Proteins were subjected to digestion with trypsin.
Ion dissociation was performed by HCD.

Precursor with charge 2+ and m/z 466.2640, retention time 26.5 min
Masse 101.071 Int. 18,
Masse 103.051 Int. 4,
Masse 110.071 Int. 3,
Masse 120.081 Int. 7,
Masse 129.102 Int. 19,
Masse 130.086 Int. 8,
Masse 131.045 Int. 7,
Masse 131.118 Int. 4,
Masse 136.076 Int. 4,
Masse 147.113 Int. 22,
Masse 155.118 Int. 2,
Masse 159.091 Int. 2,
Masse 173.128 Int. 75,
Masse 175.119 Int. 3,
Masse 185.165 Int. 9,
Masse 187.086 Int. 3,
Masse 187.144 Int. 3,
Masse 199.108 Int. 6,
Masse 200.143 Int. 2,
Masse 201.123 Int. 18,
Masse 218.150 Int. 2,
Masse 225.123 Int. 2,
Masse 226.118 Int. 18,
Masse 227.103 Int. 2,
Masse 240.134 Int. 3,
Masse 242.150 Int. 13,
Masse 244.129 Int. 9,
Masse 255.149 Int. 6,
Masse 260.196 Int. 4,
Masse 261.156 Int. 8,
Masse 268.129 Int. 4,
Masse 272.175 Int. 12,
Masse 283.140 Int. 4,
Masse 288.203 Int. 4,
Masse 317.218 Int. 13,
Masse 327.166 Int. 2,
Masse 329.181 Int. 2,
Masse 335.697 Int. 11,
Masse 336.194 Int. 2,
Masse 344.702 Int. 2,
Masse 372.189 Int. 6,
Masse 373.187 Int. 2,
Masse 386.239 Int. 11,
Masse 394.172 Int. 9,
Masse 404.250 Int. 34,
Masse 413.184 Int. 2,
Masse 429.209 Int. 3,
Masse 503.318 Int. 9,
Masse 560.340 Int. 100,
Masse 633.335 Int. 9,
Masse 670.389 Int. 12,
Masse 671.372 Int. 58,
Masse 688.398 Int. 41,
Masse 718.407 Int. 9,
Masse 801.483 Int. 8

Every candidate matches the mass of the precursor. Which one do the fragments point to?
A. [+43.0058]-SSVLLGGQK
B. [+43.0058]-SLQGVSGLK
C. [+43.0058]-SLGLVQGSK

Answer: B
Ion types: b and y; matched: 3 for A, 13 for B and 6 for C.

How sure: 90%
Interpreted peaks:
101.07,Q immonium
103.05,a1
129.10,y1-H2O
130.09,y1-NH3
131.05,b1
147.11,y1
226.12,b2-H2O
242.15,internal LQ
244.13,b2
260.20,y2
317.22,y3
335.70,y7-H2O++
344.70,y7++
372.19,b3
386.24,y4-H2O
404.25,y4
429.21,b4
503.32,y5
560.34,y6
670.39,y7-H2O
671.37,y7-NH3
688.40,y7
801.48,y8